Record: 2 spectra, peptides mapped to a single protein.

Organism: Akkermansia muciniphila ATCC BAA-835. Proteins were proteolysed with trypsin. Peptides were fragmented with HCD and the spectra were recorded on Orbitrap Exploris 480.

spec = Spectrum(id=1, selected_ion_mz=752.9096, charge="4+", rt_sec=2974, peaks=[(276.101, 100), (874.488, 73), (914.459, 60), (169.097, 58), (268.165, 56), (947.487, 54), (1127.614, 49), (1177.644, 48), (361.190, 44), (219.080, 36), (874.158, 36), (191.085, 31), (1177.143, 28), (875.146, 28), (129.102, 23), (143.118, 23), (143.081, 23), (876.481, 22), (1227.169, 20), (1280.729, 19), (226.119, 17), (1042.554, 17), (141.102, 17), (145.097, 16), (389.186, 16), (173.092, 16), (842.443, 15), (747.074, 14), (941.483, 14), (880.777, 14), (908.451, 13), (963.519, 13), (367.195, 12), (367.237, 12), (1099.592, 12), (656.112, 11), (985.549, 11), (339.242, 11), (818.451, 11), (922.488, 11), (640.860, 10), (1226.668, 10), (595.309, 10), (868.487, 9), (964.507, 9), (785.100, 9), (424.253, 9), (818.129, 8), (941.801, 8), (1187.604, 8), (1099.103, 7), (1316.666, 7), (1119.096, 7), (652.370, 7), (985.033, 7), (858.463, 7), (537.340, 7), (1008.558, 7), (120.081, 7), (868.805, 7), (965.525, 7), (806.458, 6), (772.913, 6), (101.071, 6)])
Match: SMGIPAVVGLDQALLKVESHSPAILDGYK
Posterior probability: 99%
Ion assignments: 276.101 = b3 | 874.488 = y25³⁺+i | 268.165 = internal GIP | 1127.614 = y21²⁺ | 1177.644 = y22²⁺+i | 361.190 = a4 | 219.080 = b2 | 874.158 = y25³⁺ | 191.085 = a2 | 1177.143 = y22²⁺ | 129.102 = y1-H2O | 876.481 = y8 | 1227.169 = y23²⁺+i | 1042.554 = y19²⁺ | 389.186 = b4 | 963.519 = y9 | 367.195 = y3 | 367.237 = internal PAVV | 1226.668 = y23²⁺ | 595.309 = y5 | 785.100 = y22³⁺ | 424.253 = internal PAVVG | 818.129 = y23³⁺ | 1187.604 = y11 | 1099.103 = y20²⁺ | 1316.666 = y12 | 1119.096 = y21-NH3²⁺ | 985.033 = y18²⁺ | 858.463 = y8-H2O | 537.340 = internal PAVVGL | 101.071 = immonium Q

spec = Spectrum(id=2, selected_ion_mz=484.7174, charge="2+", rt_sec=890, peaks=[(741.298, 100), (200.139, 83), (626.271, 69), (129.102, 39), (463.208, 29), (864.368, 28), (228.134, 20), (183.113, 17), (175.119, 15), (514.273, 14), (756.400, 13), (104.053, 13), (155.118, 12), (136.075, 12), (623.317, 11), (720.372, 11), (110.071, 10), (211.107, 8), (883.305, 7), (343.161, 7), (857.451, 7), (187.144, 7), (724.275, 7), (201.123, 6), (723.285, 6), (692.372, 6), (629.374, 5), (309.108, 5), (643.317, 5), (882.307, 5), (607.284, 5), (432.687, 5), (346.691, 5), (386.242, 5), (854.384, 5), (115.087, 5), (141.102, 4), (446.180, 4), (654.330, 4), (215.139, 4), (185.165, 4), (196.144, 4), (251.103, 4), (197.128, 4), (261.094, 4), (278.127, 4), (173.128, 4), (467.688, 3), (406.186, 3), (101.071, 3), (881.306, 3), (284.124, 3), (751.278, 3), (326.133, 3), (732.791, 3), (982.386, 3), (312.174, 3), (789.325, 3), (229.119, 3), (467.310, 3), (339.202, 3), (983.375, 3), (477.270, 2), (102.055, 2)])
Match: NLDYGQCR
Posterior probability: 99%
Ion assignments: 741.298 = y6 | 200.139 = a2 | 626.271 = y5 | 463.208 = y4 | 228.134 = b2 | 175.119 = y1 | 136.075 = immonium Y | 211.107 = b2-NH3 | 343.161 = b3 | 724.275 = y6-NH3 | 201.123 = internal LD-CO | 723.285 = y6-H2O | 854.384 = y7 | 446.180 = y4-NH3 | 278.127 = y2 | 406.186 = y3 | 101.071 = immonium Q | 326.133 = b3-NH3 | 229.119 = internal LD

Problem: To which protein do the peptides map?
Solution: Phosphoenolpyruvate-protein phosphotransferase (Amuc_1756, B2UML8).

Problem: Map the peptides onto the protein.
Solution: SMGIPAVVGLDQALLKVESHSPAILDGYK (208-236), NLDYGQCR (553-560).

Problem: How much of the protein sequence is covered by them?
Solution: 6%, that is 37 of 592 residues.